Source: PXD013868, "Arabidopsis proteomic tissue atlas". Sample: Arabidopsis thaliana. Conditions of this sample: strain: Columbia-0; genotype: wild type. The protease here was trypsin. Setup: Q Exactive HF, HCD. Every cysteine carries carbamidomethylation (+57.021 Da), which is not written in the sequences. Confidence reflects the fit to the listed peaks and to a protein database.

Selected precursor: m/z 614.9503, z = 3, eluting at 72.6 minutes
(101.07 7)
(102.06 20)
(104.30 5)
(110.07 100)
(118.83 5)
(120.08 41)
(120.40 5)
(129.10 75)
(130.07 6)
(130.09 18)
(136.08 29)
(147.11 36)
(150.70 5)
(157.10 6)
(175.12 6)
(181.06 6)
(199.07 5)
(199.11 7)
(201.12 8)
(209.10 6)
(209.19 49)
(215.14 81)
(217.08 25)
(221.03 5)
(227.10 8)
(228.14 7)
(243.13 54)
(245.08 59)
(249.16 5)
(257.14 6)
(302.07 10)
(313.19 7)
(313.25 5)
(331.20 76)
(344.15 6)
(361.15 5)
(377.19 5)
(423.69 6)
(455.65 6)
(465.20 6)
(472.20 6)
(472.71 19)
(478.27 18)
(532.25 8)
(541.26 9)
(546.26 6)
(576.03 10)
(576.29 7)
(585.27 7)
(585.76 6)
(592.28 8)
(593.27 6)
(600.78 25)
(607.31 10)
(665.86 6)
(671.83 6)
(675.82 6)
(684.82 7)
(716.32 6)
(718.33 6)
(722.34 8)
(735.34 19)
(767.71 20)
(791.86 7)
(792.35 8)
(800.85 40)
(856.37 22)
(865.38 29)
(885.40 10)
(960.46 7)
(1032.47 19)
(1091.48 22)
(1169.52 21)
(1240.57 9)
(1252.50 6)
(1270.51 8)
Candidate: IEMTQAHFYDEFPSK 0.99
Calculated monoisotopic mass: 1841.8294 Da
Precursor mass error: -0.2 ppm
Intensity explained: 70%
Bond coverage: 13 of 14
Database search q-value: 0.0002
Neutral mass: 1841.829 Da
Assigned peaks: [(147.11, "y1"), (331.20, "y3"), (478.27, "y4"), (607.31, "y5"), (722.34, "y6"), (885.40, "y7"), (1032.47, "y8"), (1169.52, "y9"), (585.27, "y9++"), (1240.57, "y10"), (684.82, "y11++"), (735.34, "y12++"), (800.85, "y13++"), (865.38, "y14++"), (243.13, "b2"), (129.10, "y1-H2O"), (130.09, "y1-NH3"), (313.19, "y3-H2O"), (157.10, "y3-H2O++"), (791.86, "y13-H2O++"), (792.35, "y13-NH3++"), (856.37, "y14-H2O++"), (215.14, "a2"), (209.10, "AH internal"), (217.08, "DE-CO internal"), (245.08, "DE internal"), (361.15, "MTQ internal"), (101.07, "Imm-Q"), (102.06, "Imm-E"), (110.07, "Imm-H"), (120.08, "Imm-F"), (136.08, "Imm-Y")]